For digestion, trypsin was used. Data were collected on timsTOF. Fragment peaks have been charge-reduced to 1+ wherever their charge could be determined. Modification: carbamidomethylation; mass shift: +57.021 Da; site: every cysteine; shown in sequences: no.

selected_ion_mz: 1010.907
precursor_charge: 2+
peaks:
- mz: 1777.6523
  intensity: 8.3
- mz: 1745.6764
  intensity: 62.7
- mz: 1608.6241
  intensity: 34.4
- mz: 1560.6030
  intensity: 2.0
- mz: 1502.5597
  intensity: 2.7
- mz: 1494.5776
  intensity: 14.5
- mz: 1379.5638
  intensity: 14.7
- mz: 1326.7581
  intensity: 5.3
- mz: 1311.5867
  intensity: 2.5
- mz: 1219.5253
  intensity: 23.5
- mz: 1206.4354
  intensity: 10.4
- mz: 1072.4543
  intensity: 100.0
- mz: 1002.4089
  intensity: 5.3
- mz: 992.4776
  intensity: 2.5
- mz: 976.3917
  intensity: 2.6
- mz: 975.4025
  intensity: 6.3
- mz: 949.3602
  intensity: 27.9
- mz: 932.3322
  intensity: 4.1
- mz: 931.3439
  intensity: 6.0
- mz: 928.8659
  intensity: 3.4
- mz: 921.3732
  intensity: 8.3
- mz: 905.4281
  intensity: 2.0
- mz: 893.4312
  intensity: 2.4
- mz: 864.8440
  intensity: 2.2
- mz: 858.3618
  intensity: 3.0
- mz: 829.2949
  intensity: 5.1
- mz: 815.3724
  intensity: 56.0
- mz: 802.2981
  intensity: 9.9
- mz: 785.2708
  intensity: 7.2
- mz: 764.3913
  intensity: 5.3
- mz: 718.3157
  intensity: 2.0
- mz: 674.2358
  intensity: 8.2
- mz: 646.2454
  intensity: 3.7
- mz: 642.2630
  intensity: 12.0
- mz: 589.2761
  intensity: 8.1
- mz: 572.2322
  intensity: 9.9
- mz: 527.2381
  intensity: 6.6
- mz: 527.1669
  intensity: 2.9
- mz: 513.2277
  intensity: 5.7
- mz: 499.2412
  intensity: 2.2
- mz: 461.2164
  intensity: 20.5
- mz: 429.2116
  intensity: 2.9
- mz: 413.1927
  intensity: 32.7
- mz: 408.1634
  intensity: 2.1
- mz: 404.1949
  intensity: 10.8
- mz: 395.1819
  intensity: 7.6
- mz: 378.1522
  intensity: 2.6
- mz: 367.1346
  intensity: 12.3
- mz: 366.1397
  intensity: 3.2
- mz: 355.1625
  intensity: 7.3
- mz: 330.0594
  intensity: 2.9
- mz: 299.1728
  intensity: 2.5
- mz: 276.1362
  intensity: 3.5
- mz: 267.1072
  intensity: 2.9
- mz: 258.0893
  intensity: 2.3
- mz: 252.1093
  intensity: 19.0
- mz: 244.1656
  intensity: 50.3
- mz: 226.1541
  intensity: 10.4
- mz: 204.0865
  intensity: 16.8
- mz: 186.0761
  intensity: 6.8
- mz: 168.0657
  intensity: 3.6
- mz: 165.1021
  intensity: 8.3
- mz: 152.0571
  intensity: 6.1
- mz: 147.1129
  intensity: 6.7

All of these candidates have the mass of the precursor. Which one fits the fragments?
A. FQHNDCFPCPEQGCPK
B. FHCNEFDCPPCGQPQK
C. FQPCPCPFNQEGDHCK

Answer: A

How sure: confident, 99%
What each peak is: 1072.4543 y9, 1745.6764 y14, 815.3724 y7, 244.1656 y2, 1608.6241 y13, 413.1927 b3, 949.3602 b7, 1219.5253 y10, 461.2164 y4, 252.1093 internal HN, 1379.5638 y11, 1494.5776 y12, 367.1346 internal HND, 642.2630 b5, 404.1949 y3, 1206.4354 b9, 226.1541 y2-H2O, 802.2981 b6, 1777.6523 b14, 921.3732 a7, 589.2761 y5, 395.1819 b3-H2O, 355.1625 internal PEQ, 785.2708 b6-NH3, 147.1129 y1, 527.2381 b4, 975.4025 y8, 931.3439 b7-H2O, 932.3322 b7-NH3, 276.1362 b2, 527.1669 internal HNDC, 258.0893 internal PC, 499.2412 a4, 718.3157 y6, 1560.6030 b12